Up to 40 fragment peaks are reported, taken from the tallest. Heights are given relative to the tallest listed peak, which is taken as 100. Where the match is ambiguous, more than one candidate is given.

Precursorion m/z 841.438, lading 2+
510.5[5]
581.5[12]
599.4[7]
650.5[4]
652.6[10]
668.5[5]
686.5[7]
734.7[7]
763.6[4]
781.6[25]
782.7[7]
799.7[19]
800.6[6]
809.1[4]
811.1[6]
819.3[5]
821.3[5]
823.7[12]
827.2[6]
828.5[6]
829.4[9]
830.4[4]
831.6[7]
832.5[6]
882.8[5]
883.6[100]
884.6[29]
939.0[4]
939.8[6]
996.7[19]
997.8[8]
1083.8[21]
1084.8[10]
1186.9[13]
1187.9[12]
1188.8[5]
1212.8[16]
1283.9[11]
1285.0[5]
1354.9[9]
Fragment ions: 883.6 y7; 996.7 y8; 1083.8 y9; 1212.8 y10; 1283.9 y11; 734.7 y13++; 599.4 b6; 686.5 b7; 799.7 b8; 510.5 y4-H2O; 581.5 b6-H2O; 668.5 b7-H2O; 781.6 b8-H2O; 1354.9 y12 or b13-H2O; 782.7 b8-H2O isotope; 800.6 b8 isotope; 884.6 y7 isotope; 1084.8 y9 isotope; 1285.0 y11 isotope
First choice: TLLAAESIPEEAFYK
Assignment confidence: very strong, 99%
Mods: none; Calculated monoisotopic mass: 1680.8611 Da; Intensity explained: 69%; Cleavages seen: 6 of 14; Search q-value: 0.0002; Precursor neutral mass: 1680.861 Da; Order taken from the database: T1-L2, L3-A4, P9-K15

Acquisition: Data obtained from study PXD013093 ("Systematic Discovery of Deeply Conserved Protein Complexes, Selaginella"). Source organism: Selaginella moellendorffii. Native extract in Tris/NaCl/NP40 buffer; SEC or triple-column ion exchange (PolyWax, PolyWax, PolyCAT) HPLC fractionation; SP3 or ultrafiltration buffer exchange, reduction/alkylation, trypsin digest, C18 desalting; 75 min data-dependent LC-MS/MS on Orbitrap Fusion/Lumos. Conditions of this sample: run type: fraction series; material: green tissue; extract: native protein extract, size exclusion chromatography; fraction: SEC fraction 12. Proteins were digested with trypsin. The instrument was Orbitrap Fusion Lumos. Fragment tolerance: 0.5 m/z.